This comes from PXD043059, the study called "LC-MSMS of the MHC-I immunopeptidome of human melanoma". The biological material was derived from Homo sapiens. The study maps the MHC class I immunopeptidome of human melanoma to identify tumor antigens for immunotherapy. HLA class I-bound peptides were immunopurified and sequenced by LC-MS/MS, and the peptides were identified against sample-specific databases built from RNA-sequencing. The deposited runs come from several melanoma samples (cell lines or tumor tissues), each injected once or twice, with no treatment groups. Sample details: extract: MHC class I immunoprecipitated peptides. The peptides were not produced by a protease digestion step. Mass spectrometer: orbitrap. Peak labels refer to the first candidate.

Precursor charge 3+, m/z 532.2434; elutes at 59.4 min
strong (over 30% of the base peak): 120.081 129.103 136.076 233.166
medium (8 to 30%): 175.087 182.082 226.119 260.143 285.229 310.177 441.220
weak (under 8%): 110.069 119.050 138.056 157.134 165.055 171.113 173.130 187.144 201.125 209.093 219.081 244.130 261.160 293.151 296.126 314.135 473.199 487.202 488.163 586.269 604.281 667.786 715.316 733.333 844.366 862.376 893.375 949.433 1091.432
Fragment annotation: 182.08 y_1 +Y | 310.18 y_2 +K | 441.22 y_3 +M | 604.28 y_4 +Y | 733.33 y_5 +E | 862.38 y_6 +E | 1091.43 y_8 +ND | 667.79 y_10^2 +DK | 261.16 b_2 +FL | 293.15 y_2-NH3 | 586.27 y_4-H2O | 715.32 y_5-H2O | 844.37 y_6-H2O | 244.13 b_4-NH3^2 | 233.17 a_2 | 260.14 MK internal | 473.20 DKND internal | 488.16 NDEE internal | 120.08 immonium F | 136.08 immonium Y
Suggested sequence: FLDKNDEEYMKY, probability 0.99
Calculated monoisotopic mass: 1593.7021 Da
Bonds covered: 8 of 11
Precursor neutral mass: 1593.708 Da
Residues the ladder does not order: F1-L2, D3-K4, N5-D6